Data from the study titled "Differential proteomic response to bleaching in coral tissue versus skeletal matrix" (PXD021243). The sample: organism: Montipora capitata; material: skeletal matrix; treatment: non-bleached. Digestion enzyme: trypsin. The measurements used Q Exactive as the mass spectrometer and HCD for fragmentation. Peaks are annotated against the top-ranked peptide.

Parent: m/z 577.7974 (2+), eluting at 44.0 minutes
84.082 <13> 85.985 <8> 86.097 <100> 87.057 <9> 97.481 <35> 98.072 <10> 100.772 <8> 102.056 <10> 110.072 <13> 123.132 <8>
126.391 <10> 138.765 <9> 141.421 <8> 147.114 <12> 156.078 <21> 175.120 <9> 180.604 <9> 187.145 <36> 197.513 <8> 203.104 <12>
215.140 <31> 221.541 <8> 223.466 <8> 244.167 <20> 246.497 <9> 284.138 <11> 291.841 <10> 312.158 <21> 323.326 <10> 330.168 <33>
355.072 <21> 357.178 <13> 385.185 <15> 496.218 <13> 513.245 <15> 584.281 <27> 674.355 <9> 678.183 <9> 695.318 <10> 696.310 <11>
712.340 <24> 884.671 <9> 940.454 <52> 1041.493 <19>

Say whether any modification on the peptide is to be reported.
No reportable modification.

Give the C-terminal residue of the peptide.
That is histidine (H).

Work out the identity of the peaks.
86.10 (immonium L/I), 110.07 (immonium H), 156.08 (y1), 187.15 (a2), 215.14 (b2), 284.14 (y2), 312.16 (b3-18), 330.17 (b3), 357.18 (internal DLQ), 385.19 (y3), 496.22 (y4-17), 513.25 (y4), 584.28 (y5), 695.32 (y6-17), 712.34 (y6), 940.45 (y8), 1041.49 (y9)

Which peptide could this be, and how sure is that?
* ITDLQAQTQH [very high]

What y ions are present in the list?
y1, y2, y3, y4, y5, y6, y8 and y9.

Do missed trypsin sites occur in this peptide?
Missed sites: 0.

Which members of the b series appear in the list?
b2 and b3.

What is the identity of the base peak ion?
The peak at m/z 86.097 is the ion immonium L/I, which here means the immonium ion of leucine or isoleucine.